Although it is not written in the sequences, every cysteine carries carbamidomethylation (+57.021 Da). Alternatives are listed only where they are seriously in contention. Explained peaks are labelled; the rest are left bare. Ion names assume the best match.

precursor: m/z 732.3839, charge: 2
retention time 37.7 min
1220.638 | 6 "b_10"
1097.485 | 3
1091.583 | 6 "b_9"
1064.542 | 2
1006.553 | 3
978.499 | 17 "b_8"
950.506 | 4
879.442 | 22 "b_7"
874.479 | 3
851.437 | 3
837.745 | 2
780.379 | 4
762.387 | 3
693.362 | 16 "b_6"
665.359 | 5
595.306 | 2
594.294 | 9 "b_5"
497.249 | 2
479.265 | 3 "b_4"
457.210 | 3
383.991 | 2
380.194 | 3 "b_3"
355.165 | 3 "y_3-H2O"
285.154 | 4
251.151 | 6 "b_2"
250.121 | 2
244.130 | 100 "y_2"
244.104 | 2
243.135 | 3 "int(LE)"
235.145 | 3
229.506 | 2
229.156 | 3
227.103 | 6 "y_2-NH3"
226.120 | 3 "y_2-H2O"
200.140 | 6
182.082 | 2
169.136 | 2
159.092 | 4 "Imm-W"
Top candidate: HLEVDVWVIEPQ
Conf.: near certain, 99%
Formula: C68H102N16O20; Calculated monoisotopic mass: 1462.7456 Da; Explained intensity: 75%; Bonds covered: 9 of 11; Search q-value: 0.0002; Neutral mass: 1462.753 Da; Termini: one end was not made by the enzyme; Stretches of unproven order: H1-L2, P11-Q12

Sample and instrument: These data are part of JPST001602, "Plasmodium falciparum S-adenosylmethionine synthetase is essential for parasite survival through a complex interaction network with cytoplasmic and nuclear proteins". The digestion used trypsin. Frag. method: HCD.